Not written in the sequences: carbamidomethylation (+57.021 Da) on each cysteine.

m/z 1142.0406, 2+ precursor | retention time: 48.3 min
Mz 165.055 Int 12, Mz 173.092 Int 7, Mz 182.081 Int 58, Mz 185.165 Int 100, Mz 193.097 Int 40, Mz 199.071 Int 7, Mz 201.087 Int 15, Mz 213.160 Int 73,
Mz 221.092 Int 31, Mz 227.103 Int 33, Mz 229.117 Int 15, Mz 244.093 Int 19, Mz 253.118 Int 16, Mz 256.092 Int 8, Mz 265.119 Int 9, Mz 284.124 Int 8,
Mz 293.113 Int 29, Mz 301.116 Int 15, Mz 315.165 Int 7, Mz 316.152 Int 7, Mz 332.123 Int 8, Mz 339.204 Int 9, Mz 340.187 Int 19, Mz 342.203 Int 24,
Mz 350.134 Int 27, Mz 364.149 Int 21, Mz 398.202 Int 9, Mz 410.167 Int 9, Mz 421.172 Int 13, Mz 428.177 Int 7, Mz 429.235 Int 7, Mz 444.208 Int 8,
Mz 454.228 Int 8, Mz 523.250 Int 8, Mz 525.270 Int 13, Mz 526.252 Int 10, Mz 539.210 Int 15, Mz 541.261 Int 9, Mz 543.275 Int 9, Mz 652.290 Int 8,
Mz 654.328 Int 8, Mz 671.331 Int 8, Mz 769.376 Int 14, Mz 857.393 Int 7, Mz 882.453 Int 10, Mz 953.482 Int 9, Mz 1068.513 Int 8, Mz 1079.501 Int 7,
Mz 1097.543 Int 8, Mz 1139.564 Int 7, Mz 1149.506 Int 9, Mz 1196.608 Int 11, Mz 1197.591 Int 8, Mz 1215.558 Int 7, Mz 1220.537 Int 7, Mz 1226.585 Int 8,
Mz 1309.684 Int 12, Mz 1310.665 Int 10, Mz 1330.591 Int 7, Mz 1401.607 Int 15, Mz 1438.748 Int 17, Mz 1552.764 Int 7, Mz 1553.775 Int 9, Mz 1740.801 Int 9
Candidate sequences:
- IVESGGPELADKLENEGYEAY (confidence 0.99)
Mods: none | Calculated mass: 2282.0590 Da | Error: +3.3 ppm | Neutral mass: 2282.067 Da | Order not fixed by the main ion series: I1-V2, P7-E8, E16-E19
Assignments: internal-EA-28 (173.09), y1 (182.08), a2 (185.17), internal-GY-28 (193.10), internal-EA (201.09), b2 (213.16), internal-GY (221.09), internal-PE (227.10), internal-VE (229.12), internal-EN (244.09), y2 (253.12), internal-YE-28 (265.12), internal-GPE (284.12), internal-YE (293.11), internal-NEG (301.12), internal-ADK (315.17), internal-VES (316.15), internal-EGY-18 (332.12), internal-PEL (340.19), b3 (342.20), internal-EGY (350.13), y3-18 (364.15), internal-GYEA (421.17), b4 (429.24), b6-18 (525.27), internal-PELAD (526.25), b6 (543.28), b8 (769.38), b9 (882.45), b10 (953.48), b11 (1068.51), b12 (1196.61), y10 (1215.56), b13 (1309.68), y11 (1330.59), y12 (1401.61), b14 (1438.75), b15 (1552.76), b15 isotope (1553.78), y15 (1740.80)

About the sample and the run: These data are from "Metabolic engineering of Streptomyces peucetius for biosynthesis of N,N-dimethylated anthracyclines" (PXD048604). The sample was taken from Streptomyces peucetius subsp. caesius. Digest: trypsin. The instrument was Q Exactive HF, and the fragmentation method was HCD.